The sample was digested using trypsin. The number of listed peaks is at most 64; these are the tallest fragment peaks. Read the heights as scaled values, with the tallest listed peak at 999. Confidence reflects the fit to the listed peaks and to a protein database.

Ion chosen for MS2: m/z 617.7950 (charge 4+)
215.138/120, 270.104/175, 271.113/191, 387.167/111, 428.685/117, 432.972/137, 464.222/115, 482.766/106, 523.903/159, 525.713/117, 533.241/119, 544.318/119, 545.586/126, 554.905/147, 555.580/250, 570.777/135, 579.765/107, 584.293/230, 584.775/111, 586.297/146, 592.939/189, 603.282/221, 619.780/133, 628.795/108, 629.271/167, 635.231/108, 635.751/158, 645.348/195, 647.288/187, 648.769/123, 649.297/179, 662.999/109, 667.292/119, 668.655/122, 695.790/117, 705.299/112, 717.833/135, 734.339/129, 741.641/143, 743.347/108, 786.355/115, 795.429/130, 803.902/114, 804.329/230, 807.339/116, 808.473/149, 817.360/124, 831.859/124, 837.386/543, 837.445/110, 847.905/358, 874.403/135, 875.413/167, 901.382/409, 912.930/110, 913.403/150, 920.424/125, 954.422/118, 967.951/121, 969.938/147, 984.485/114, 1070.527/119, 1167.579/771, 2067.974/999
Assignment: GTEIPFEM[Oxidation]KDHPSFEYHIFK, strong, 90%
Calculated mass: 2467.1518 Da; Share of listed intensity explained: 29%; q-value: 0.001; Source protein: Elongation factor 1-gamma, putative (PBK173_000413000, A0A122ISF6); Protein positions: 349-368; Species: Plasmodium berghei
Peak identities:
215.138/120 "unassigned", 270.104/175 "b3-H2O", 271.113/191 "unassigned", 387.167/111 "unassigned", 428.685/117 "unassigned", 432.972/137 "unassigned", 464.222/115 "unassigned", 482.766/106 "unassigned", 523.903/159 "unassigned", 525.713/117 "unassigned", 533.241/119 "unassigned", 544.318/119 "y4", 545.586/126 "unassigned", 554.905/147 "unassigned", 555.580/250 "unassigned", 570.777/135 "unassigned", 579.765/107 "unassigned", 584.293/230 "y9^2", 584.775/111 "unassigned", 586.297/146 "unassigned", 592.939/189 "unassigned", 603.282/221 "unassigned", 619.780/133 "unassigned", 628.795/108 "unassigned", 629.271/167 "unassigned", 635.231/108 "unassigned", 635.751/158 "unassigned", 645.348/195 "unassigned", 647.288/187 "unassigned", 648.769/123 "unassigned", 649.297/179 "internal-PFEM[Oxidation]K", 662.999/109 "unassigned", 667.292/119 "unassigned", 668.655/122 "unassigned", 695.790/117 "unassigned", 705.299/112 "unassigned", 717.833/135 "unassigned", 734.339/129 "b13-H2O^2", 741.641/143 "unassigned", 743.347/108 "b13^2", 786.355/115 "unassigned", 795.429/130 "unassigned", 803.902/114 "unassigned", 804.329/230 "unassigned", 807.339/116 "unassigned", 808.473/149 "unassigned", 817.360/124 "unassigned", 831.859/124 "unassigned", 837.386/543 "unassigned", 837.445/110 "unassigned", 847.905/358 "y13^2", 874.403/135 "unassigned", 875.413/167 "unassigned", 901.382/409 "unassigned", 912.930/110 "unassigned", 913.403/150 "unassigned", 920.424/125 "unassigned", 954.422/118 "b16-NH3^2", 967.951/121 "unassigned", 969.938/147 "unassigned", 984.485/114 "unassigned", 1070.527/119 "y8", 1167.579/771 "y9", 2067.974/999 "y16"